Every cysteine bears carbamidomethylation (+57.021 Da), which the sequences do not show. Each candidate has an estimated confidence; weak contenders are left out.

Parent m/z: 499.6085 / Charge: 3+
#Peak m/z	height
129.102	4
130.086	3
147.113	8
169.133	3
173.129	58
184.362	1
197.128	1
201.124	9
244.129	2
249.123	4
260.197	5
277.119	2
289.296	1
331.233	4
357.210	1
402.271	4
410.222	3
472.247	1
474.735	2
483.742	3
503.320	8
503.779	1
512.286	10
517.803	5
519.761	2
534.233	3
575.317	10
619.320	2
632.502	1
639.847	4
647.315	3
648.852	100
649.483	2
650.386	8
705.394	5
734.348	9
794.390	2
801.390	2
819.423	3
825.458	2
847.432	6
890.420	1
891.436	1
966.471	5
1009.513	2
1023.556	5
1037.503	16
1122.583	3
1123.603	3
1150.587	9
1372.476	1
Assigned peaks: y1 147.113, y2 260.197, y3 331.233, y4 402.271, y5 503.320, y6 650.386, y9²⁺ 517.803, y10²⁺ 575.317, y11²⁺ 648.852, y12²⁺ 705.394, b2 201.124, b5 619.320, b6 734.348, b7 847.432, y1-H2O 129.102, y1-NH3 130.086, y11-H2O²⁺ 639.847, a2 173.129, internal TAA 244.129, internal FT 249.123, internal FDRD 534.233
Peptide call: SLFDRDIFTAAIK
Match probability: 99%
Modified residues: none | Calculated monoisotopic mass: 1495.8035 Da | Cleavages seen: 12 of 12 | Measured neutral mass: 1495.804 Da

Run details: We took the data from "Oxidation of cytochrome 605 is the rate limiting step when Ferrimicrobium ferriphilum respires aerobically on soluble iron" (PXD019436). This one is from Ferrimicrobium acidiphilum DSM 19497. The sample: strain: DSM 19497; material: cells. Digestion was done with trypsin. Instrument and fragmentation method: Orbitrap Fusion, HCD.